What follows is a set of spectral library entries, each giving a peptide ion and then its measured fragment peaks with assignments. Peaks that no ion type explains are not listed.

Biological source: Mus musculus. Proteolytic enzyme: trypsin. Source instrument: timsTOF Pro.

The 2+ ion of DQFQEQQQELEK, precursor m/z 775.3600
(276.130,9) [internal QF]
(276.153,13) [y2]
(373.147,14) [b3-H2O]
(500.229,17) [internal QELE]
(518.277,50) [y4]
(646.337,54) [y5]
(648.256,27) [b5]
(885.431,30) [y7-NH3]
(902.449,80) [y7]
(1031.491,61) [y8]
(1032.430,15) [b8]
(1159.555,37) [y9]
(1306.615,100) [y10]
Match confidence: 99%

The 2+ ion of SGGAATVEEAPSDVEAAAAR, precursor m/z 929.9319
(344.150,3) [b5]
(388.224,4) [y4]
(427.186,3) [b6-H2O]
(445.195,9) [b6]
(526.249,11) [b7-H2O]
(544.268,3) [b7]
(588.303,4) [y6]
(673.306,3) [b8]
(687.371,4) [y7]
(784.348,6) [b9-H2O]
(793.888,8) [y16^2+]
(802.344,4) [b9]
(855.378,17) [b10-H2O]
(873.383,31) [b10]
(889.431,6) [y9]
(986.485,100) [y10]
(1057.519,41) [y11]
(1186.557,4) [y12]
(1187.552,5) [y12 iso1]
(1315.610,36) [y13]
(1414.676,15) [y14]
Match confidence: 99%